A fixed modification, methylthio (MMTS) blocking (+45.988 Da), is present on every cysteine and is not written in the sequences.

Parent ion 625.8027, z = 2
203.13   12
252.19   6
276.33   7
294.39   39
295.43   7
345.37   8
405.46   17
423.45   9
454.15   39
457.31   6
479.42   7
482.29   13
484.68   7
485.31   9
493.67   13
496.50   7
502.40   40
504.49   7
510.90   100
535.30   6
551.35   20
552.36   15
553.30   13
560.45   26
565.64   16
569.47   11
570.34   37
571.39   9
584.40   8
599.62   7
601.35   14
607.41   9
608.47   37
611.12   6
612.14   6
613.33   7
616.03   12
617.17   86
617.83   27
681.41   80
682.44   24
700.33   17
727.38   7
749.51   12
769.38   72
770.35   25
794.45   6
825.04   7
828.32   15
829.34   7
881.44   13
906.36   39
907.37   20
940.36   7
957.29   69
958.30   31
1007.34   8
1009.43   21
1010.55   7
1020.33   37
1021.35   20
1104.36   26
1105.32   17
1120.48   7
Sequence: MVNHFAQEFK
Confidence in the match: 0.99
Modifications: none
Chemical formula: C57H83N15O15S
Calculated mass: 1249.5914 Da
Error: -0.4 ppm
Explained intensity: 56%
Taxon: Bemisia tabaci
Order not shown by the fragments: F5-A6
Ion assignments: a2 = 203.13; y2 = 294.39; y7^2 or a4 = 454.15; b4 = 482.29; y8^2 = 510.90; y4 = 551.35; y9^2 = 560.45; b5-H2O = 611.12; parent-H2O^2 = 617.17; b6 = 700.33; y6 = 769.38; y6 13C = 770.35; b7 = 828.32; b7 13C = 829.34; y7 = 906.36; y7 13C = 907.37; b8-NH3 = 940.36; b8 = 957.29; b8 13C = 958.30; y8 = 1020.33; y8 13C = 1021.35; b9 = 1104.36; b9 13C = 1105.32

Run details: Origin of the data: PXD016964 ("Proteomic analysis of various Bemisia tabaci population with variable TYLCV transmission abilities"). Material from Bemisia tabaci was analysed. Sample conditions: material: whole adult insects; medium: cotton seedlings. enzyme=trypsin. Instrument: LTQ Orbitrap Velos. Fragment m/z values are accurate only to about 0.5.